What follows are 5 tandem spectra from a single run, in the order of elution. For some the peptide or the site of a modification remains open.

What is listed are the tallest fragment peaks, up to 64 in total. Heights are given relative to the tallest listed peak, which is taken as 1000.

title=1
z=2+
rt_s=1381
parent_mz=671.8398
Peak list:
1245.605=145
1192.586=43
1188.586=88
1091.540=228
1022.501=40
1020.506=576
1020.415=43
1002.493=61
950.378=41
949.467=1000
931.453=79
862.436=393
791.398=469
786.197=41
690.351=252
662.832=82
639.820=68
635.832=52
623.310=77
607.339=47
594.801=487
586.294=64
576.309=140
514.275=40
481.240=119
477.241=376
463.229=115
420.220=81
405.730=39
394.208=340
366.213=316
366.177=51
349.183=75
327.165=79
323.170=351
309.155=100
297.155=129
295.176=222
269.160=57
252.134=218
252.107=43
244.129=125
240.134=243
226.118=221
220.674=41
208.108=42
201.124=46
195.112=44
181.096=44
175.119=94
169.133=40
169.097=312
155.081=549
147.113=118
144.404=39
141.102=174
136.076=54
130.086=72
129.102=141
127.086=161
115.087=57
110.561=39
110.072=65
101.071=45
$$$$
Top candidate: unknown

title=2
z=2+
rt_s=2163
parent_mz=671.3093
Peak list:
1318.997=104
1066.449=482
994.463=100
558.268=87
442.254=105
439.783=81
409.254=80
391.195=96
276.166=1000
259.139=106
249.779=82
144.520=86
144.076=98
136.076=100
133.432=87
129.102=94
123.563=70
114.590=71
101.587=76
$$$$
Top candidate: EMYRELEDTR (tentative, 60%)
Peak labels:
* 276.17 = y2
* 1066.45 = b8
* 259.14 = y2-NH3
* 136.08 = Y immonium
* 391.20 = y3

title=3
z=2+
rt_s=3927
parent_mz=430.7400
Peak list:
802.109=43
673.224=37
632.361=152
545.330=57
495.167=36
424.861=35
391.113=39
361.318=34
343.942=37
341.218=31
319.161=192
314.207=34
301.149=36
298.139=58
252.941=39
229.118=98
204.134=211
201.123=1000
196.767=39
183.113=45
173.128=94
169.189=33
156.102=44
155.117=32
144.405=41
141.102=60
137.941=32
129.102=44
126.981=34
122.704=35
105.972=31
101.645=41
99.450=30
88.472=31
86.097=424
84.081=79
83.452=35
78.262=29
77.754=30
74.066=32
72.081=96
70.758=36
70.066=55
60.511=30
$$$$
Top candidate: DLSIIDGK (leaning, 65%)
Peak labels:
* 201.12 = a2
* 86.10 = L/I immonium
* 204.13 = y2
* 319.16 = y3
* 632.36 = y6
* 229.12 = b2
* 84.08 = K-NH3 immonium
* 298.14 = b3-H2O
* 545.33 = y5
* 129.10 = y1-H2O
* 301.15 = y3-H2O
* 314.21 = internal LSI

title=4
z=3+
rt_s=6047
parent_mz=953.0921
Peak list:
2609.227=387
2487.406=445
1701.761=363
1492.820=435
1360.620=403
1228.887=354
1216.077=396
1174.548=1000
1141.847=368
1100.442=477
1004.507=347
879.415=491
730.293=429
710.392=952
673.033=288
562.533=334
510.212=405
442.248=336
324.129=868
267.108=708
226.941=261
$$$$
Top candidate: unidentified

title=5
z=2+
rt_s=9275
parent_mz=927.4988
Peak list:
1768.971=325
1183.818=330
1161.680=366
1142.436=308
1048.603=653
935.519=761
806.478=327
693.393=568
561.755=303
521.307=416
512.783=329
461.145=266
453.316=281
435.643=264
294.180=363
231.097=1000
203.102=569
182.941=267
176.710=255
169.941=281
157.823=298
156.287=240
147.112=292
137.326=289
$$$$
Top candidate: no confident match

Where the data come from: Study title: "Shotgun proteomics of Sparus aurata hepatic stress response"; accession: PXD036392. Taxon: Sparus aurata. Experimental condition: material: liver; trial: overcrowding; time: 54 days. The peptides result from digestion with trypsin. Instrument = Q Exactive.